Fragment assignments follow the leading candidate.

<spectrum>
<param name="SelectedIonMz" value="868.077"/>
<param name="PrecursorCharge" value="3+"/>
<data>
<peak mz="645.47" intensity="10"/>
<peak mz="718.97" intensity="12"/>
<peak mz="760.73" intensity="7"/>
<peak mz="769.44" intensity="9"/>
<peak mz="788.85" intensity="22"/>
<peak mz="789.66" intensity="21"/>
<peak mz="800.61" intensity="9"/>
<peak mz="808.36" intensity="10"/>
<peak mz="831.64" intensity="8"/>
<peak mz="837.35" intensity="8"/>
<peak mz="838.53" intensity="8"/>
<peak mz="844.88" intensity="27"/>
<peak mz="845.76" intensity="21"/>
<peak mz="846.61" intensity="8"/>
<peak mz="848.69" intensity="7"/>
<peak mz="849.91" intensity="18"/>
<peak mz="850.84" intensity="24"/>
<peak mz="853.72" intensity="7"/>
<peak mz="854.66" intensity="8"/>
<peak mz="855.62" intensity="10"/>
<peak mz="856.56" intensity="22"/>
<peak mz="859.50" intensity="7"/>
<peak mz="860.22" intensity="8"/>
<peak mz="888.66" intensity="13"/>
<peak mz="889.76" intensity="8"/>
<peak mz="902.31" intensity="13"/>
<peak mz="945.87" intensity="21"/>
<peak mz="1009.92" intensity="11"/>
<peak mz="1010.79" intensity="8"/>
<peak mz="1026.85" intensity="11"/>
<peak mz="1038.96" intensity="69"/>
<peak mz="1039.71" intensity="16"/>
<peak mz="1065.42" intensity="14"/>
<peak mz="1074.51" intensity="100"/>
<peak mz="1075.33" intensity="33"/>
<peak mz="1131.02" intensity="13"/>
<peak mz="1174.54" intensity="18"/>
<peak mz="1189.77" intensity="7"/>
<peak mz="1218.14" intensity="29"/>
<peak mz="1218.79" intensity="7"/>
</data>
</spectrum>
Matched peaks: 645.47: y5 | 831.64: y7 | 888.66: y8 | 1189.77: y10 | 760.73: y13(2+) | 788.85: y14(2+) | 902.31: y16(2+) | 945.87: y17(2+) | 1038.96: y19(2+) | 1131.02: y21(2+) | 1174.54: y22(2+) | 800.61: b9 | 1026.85: b11 | 889.76: y8 M+1
Putative peptide: APSSIAGESLIGNSEDWGSVFDAHR
Posterior probability: 99%
Cleavages seen: 11 of 24
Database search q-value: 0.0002
Protein's organism: Selaginella moellendorffii
Neutral mass: 2601.209 Da
Residues whose order the peaks leave open: A1-S3, I5-A6, G7-E8, N13-E15, D16-W17, S19-V20, F21-R25

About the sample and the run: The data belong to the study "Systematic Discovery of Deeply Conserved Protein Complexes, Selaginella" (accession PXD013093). The biological material was derived from Selaginella moellendorffii. Sample conditions: run type: fraction series; material: green tissue; extract: native protein extract, size exclusion chromatography; fraction: SEC fraction 04. Cleaved with trypsin. The instrument in this experiment was Orbitrap Fusion Lumos. Fragment masses are of low resolution, good to about 0.5 m/z.